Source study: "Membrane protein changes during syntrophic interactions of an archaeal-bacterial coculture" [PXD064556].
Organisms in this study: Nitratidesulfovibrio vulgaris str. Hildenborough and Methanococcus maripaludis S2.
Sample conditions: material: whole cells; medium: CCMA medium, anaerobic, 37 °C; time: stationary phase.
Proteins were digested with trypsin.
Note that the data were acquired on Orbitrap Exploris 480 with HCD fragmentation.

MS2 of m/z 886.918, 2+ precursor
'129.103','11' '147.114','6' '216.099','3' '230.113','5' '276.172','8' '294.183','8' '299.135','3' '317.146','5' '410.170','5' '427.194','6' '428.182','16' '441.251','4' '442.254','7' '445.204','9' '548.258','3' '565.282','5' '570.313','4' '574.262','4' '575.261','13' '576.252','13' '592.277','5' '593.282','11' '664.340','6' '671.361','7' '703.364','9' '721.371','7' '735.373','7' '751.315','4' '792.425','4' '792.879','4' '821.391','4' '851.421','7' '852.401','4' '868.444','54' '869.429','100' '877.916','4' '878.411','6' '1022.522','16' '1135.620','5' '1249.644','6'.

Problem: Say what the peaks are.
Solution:
- 147.114: y1 +K
- 664.340: y6
- 792.425: y7 +K
- 1022.522: y9 +TE
- 1135.620: y10 +I
- 1249.644: y11 +N
- 735.373: y13²⁺ +GY
- 792.879: y14²⁺ +D
- 821.391: y15²⁺ +G
- 751.315: b7
- 129.103: y1-H2O
- 877.916: precursor-H2O²⁺
- 878.411: precursor-NH3²⁺

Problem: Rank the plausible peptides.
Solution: MGDGYNITEKGSEMLK
Reliability: almost certain, 99%

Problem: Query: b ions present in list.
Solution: b7.

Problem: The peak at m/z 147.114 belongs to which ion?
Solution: The annotation at m/z 147.114 is y1, which stands for the last residue (K), charge 1+.

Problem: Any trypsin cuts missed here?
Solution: 1, located after K10.